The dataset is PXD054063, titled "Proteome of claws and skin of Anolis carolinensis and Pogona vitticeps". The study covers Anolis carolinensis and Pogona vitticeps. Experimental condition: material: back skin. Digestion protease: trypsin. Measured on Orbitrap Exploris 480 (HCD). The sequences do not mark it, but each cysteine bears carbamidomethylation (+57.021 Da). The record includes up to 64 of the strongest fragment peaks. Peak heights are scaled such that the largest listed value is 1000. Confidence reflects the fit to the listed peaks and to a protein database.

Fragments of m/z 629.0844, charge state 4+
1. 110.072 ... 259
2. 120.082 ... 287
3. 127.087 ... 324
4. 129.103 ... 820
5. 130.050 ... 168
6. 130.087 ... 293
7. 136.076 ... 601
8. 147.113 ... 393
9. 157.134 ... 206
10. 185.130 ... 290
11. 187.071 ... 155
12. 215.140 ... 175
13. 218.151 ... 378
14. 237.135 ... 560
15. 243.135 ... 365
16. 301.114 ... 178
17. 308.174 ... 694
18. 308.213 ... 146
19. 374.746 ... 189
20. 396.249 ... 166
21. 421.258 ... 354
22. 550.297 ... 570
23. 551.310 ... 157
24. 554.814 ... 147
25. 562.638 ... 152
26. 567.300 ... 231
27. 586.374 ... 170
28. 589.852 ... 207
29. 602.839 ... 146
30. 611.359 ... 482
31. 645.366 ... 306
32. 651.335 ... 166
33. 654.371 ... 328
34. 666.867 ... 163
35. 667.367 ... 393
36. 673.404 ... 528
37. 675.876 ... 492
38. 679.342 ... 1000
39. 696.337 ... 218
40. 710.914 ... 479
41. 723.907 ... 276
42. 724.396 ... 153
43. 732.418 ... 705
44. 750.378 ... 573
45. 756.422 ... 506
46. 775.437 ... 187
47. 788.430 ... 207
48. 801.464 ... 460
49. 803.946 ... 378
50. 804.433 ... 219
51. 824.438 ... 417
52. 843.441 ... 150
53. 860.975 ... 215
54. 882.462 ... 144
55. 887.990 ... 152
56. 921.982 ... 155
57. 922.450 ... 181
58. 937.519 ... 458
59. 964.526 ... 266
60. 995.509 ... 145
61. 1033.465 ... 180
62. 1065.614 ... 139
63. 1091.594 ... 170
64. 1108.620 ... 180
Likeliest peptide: VHALEEANGELELK(+43.01)IKEWYAK
P(correct): 90%
Formula: C114H177N29O35
Theoretical neutral mass: 2512.2962 Da
Mass error: +4.9 ppm
Share of listed intensity explained: 64%
Taxon: Pogona vitticeps
Measured neutral mass: 2512.308 Da
Order not shown by the fragments: V1-H2, N8-E10, W18-Y19
Annotated peaks: b6 = 679.342 | y1-H2O = 129.103 | y11^2+ = 732.418 | b3 = 308.174 | immonium Y = 136.076 | b7 = 750.378 | b5 = 550.297 | b2 = 237.135 | y10^2+ = 675.876 | y9^2+ = 611.359 | y7 = 937.519 | y6 = 824.438 | y1 = 147.113 | y10-NH3^2+ = 667.367 | y2 = 218.151 | LE internal = 243.135 | b4 = 421.258 | y1-NH3 = 130.087 | AL internal = 185.130 | y11-NH3^2+ = 723.907 | immonium H = 110.072 | y4 = 567.300 | y5 = 696.337 | y12-NH3^2+ = 788.430 | AL-CO internal = 157.134 | y8 = 1108.620 | b10-NH3 = 1033.465 | NGE internal = 301.114 | LE-CO internal = 215.140 | y8-NH3 = 1091.594 | y10-H2O^2+ = 666.867 | GE internal = 187.071 | y8^2+ = 554.814 | y9-NH3^2+ = 602.839